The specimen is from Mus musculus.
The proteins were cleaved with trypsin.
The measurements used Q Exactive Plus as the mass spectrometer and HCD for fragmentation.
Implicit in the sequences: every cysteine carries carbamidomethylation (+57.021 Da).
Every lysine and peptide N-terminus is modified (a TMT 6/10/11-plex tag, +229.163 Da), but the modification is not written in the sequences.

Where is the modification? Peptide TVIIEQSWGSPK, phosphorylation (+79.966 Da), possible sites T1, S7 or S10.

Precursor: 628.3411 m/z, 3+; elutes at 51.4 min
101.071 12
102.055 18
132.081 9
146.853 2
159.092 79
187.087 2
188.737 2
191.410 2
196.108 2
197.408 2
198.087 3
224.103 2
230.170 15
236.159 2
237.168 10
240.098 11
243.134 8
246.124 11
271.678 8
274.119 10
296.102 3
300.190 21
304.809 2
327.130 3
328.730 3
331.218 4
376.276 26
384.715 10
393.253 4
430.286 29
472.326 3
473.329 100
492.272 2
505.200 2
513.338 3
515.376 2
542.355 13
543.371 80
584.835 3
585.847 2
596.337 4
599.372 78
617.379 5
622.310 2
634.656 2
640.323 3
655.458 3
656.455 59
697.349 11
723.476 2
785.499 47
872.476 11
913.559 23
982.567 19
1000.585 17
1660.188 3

Localization to S10 is in line with y3+ at 640.323, y4+ at 697.349 and b7+ at 1000.585; localization to S7 is not. The ions b3+ at 543.371, b4+ at 656.455 and b5+ at 785.499 fit S10 and not T1. Position of the modification: S10. Written out: TVIIEQSWGS(+79.97)PK.

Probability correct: 99%
Marked peaks: y1+ 376.276, y2+ 473.329, y2++ 237.168, y3+ 640.323, y4+ 697.349, b1+ 331.218, b2+ 430.286, b3+ 543.371, b4+ 656.455, b5+ 785.499, b6+ 913.559, b7+ 1000.585, y3-H3PO4+ 542.355, y3-H3PO4++ 271.678, y4-H3PO4+ 599.372, y4-H3PO4++ 300.190, y6-H3PO4+ 872.476, a3+ 515.376, int IE 243.134, int SW-CO 246.124, int SW 274.119, immonium Q 101.071, immonium E 102.055, immonium W 159.092, tag ion 230.170